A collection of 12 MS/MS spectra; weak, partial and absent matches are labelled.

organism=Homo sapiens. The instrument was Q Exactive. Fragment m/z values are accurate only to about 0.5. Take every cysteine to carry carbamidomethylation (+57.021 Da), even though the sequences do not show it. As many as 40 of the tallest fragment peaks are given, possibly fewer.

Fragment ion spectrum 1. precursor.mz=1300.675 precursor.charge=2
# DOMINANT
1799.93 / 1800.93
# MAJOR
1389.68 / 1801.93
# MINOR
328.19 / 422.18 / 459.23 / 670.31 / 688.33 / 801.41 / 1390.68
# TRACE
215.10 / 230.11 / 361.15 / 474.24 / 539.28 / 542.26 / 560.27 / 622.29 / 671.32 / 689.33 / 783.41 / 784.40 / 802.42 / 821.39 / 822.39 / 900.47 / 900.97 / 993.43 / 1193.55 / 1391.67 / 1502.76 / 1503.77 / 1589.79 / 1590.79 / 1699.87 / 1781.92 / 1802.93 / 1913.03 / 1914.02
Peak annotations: none made
Best match: unknown
Measured neutral mass: 2599.335 Da

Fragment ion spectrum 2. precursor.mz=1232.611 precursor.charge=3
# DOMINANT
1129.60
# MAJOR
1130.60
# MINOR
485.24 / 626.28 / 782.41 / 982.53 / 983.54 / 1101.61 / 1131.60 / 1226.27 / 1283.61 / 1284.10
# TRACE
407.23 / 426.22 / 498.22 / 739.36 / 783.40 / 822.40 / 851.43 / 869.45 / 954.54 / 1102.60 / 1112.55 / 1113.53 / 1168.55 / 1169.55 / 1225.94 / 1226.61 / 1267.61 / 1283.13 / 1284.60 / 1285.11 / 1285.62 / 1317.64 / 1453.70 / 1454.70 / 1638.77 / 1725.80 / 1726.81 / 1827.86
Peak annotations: none made
Best match: no peptide assigned
Measured neutral mass: 3694.811 Da

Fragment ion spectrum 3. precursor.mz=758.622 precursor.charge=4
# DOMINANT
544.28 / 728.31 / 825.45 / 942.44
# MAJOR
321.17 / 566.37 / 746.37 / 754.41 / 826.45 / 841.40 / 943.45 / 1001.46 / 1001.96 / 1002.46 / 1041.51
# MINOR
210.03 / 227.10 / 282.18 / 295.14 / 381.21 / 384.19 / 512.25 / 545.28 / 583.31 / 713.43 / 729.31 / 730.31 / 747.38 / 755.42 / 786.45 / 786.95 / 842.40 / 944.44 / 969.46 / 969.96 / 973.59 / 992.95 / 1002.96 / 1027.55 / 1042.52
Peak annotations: none made
Best match: no peptide assigned
Measured neutral mass: 3030.459 Da

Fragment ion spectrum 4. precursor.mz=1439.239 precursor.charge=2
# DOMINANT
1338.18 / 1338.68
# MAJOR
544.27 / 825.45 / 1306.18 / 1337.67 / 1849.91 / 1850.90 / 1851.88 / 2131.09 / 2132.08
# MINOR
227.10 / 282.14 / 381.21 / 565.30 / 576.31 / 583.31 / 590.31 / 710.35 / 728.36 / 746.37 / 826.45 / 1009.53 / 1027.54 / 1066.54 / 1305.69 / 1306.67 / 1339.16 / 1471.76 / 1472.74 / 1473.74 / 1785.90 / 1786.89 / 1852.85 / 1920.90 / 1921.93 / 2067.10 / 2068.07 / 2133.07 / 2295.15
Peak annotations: none made
Best match: unassigned
Measured neutral mass: 2876.463 Da

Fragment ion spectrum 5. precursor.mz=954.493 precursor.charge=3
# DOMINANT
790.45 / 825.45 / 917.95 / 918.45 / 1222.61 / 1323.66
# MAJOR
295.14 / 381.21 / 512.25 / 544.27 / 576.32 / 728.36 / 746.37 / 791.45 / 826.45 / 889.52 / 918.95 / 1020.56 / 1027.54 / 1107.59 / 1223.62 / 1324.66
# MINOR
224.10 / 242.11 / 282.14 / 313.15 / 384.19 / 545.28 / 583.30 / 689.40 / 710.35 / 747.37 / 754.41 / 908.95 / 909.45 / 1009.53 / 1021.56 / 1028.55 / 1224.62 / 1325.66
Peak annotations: none made
Best match: none found
Measured neutral mass: 2860.457 Da

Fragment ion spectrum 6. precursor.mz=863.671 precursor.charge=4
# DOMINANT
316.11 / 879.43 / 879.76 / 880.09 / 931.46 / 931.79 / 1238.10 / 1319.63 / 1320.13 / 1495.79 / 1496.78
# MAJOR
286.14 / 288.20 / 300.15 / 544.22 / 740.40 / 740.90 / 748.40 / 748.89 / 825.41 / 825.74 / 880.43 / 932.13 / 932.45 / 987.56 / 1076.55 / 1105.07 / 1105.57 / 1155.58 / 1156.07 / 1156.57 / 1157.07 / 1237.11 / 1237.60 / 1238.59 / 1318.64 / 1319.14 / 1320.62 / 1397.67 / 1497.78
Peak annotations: none made
Best match: unidentified
Measured neutral mass: 3450.655 Da

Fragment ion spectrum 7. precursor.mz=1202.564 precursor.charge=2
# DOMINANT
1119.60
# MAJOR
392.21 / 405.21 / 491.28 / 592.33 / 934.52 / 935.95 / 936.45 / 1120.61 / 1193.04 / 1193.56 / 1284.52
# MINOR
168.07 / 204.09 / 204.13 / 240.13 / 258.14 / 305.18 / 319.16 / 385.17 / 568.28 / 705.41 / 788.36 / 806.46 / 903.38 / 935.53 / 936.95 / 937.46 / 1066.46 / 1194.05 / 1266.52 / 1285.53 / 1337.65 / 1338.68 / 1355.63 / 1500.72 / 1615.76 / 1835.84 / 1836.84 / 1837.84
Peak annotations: none made
Best match: not identified
Measured neutral mass: 2403.113 Da

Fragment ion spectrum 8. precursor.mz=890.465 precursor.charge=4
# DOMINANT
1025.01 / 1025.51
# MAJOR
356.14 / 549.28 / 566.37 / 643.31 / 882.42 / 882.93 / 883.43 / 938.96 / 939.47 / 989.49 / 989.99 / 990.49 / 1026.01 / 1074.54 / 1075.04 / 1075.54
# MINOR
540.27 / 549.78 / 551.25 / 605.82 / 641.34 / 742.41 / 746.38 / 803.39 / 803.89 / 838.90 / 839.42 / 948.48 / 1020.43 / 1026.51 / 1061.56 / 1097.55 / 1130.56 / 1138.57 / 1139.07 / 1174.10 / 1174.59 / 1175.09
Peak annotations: none made
Best match: none found
Measured neutral mass: 3557.831 Da

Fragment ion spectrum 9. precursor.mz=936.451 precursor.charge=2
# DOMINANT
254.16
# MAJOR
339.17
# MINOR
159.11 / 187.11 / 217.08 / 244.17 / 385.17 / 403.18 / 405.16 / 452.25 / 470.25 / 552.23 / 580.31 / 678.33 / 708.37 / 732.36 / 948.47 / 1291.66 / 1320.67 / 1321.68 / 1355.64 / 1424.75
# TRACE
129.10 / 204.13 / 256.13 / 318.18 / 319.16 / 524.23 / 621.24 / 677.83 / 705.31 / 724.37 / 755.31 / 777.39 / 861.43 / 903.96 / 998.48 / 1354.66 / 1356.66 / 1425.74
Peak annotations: none made
Best match: no reliable match
Measured neutral mass: 1870.887 Da

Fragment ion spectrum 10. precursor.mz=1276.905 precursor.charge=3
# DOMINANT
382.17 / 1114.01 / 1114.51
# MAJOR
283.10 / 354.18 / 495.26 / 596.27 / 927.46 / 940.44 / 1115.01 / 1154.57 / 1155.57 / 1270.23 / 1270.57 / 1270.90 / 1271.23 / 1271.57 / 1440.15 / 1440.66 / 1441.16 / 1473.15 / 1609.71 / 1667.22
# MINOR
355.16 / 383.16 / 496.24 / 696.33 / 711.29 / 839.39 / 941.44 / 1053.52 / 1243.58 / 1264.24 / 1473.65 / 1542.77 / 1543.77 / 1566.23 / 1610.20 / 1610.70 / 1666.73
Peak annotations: none made
Best match: no reliable match
Measured neutral mass: 3827.693 Da

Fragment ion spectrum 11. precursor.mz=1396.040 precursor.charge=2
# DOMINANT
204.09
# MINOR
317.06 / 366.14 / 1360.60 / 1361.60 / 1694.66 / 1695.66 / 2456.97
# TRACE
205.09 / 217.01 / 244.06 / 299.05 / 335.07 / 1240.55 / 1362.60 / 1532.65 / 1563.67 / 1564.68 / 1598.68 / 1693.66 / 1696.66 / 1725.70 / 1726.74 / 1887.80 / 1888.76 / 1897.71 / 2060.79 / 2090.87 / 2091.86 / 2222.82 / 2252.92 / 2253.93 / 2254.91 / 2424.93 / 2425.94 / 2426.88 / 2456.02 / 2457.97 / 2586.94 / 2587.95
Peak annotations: none made
Best match: none found
Measured neutral mass: 2790.065 Da

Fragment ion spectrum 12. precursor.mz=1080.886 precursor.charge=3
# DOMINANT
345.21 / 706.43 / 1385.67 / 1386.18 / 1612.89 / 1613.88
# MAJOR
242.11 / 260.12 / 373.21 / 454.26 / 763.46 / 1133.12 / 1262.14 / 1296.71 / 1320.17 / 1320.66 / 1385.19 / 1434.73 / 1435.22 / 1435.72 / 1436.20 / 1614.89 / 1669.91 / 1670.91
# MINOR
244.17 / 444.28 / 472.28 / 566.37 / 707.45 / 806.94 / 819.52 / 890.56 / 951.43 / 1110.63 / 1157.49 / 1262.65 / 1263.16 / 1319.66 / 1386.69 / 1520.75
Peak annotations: none made
Best match: no reliable match
Measured neutral mass: 3239.636 Da